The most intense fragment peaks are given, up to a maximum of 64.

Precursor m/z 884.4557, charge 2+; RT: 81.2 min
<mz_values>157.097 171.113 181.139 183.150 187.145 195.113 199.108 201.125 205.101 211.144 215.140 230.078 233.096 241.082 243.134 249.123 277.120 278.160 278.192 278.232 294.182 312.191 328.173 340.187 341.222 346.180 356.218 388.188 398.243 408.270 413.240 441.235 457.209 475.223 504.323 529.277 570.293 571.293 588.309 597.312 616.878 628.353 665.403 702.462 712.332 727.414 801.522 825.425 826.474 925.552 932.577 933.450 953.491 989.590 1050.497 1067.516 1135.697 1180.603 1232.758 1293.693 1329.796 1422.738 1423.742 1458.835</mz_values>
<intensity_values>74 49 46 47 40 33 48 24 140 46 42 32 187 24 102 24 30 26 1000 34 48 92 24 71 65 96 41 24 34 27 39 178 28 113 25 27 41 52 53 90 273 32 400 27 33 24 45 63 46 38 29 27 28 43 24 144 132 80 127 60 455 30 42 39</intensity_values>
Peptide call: TMLELINQLDGFDPR[+6.0201]
Posterior probability: 99%
Modifications: a heavy SILAC label on R15; Chemical formula: C71[13C]6H124N20O25S; Precursor error: -0.0 ppm; Share of listed intensity explained: 47%; Backbone bonds with an ion: 11 of 14; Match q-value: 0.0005; From protein: 26S proteasome regulatory subunit 7 (PSMC2, P35998); Location: 298-312; Species: Homo sapiens; Precursor neutral mass: 1766.897 Da
Fragment ions: 181.14 [y1], 278.19 [y2], 597.31 [y5], 712.33 [y6], 825.43 [y7], 953.49 [y8], 1067.52 [y9], 1180.60 [y10], 1293.69 [y11], 1422.74 [y12], 233.10 [b2], 346.18 [b3], 475.22 [b4], 588.31 [b5], 1050.50 [y9-NH3], 328.17 [b3-H2O], 457.21 [b4-H2O], 570.29 [b5-H2O], 205.10 [a2], 215.14 [LE-CO internal], 243.13 [LE internal], 341.22 [LIN internal], 356.22 [LEL internal], 1423.74 [y12 M+1]

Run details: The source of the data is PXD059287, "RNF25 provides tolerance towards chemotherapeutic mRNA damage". Material from Homo sapiens was analysed. Enzyme: trypsin. Fragmentation by HCD; spectra measured on Q Exactive Plus.